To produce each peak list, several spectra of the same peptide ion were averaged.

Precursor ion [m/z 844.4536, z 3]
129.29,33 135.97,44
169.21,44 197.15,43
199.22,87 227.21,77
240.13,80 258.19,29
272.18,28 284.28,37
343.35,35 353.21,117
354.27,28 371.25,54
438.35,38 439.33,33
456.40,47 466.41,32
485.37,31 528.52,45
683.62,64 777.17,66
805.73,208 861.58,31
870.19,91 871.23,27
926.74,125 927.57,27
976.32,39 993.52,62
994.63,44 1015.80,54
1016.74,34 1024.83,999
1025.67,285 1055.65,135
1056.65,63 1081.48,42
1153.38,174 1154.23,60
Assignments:
| m/z | ion |
|---|---|
| 272.18 | y2 |
| 485.37 | y4 |
| 1055.65 | y10 |
| 528.52 | y10++ |
| 777.17 | y15++ |
| 805.73 | y16++ |
| 870.19 | y17++ |
| 926.74 | y18++ |
| 976.32 | y19++ |
| 1024.83 | y20++ |
| 683.62 | y20+++ |
| 1153.38 | y23++ |
| 227.21 | b2 |
| 284.28 | b3 |
| 371.25 | b4 |
| 353.21 | b4-H2O |
| 466.41 | b5-H2O |
| 199.22 | a2 |
| 354.27 | b4-H2O isotope |
| 1056.65 | y10 isotope |
Best hit: LLGSIPVLEGPGEVDGVVGEEGRPR (99%)
Modified residues: none; Monoisotopic mass: 2530.3391 Da; Explained intensity: 70%; Bonds covered: 12 of 24; Residues whose order the peaks leave open: P11-D15, G16-E21, G22-R23, P24-R25

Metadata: Origin (species): Zea mays. Fragmentation technique: HCD. The fragment scans are low resolution (about ±0.5 m/z).